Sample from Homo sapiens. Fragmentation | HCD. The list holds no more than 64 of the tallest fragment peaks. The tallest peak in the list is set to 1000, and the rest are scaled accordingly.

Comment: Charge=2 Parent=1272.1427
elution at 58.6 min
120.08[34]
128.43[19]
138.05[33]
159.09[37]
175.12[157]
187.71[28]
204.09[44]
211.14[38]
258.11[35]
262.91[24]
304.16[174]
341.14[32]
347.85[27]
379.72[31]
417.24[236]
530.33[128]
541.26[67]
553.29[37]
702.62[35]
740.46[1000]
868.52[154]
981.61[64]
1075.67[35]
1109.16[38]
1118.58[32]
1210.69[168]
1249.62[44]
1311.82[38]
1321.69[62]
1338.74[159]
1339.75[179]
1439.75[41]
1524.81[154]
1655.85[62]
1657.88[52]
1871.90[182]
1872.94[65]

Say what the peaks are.
159.09 immonium W | 175.12 y1 | 211.14 int PL | 258.11 int AEG | 304.16 y2 | 417.24 y3 | 530.33 y4 | 541.26 b6-H2O | 740.46 y6 | 868.52 y7 | 981.61 y8 | 1210.69 y10 | 1338.74 y11 | 1339.75 y11 iso1 | 1524.81 y12 | 1655.85 y13

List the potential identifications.
IAEGTSISEMWQNDLQPLLIER
Reliability: 99%

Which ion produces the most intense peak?
The peak at m/z 740.46 is the ion y6, which here means the last 6 residues (PLLIER), charge 1+.

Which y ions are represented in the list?
y1, y2, y3, y4, y6, y7, y8, y10, y11, y12 and y13.

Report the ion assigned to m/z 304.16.
Ion y2 is the peak at m/z 304.16: the last 2 residues (ER), charge 1+.

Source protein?
Glutaminyl-peptide cyclotransferase (QPCT, Q16769), residues 56 to 77.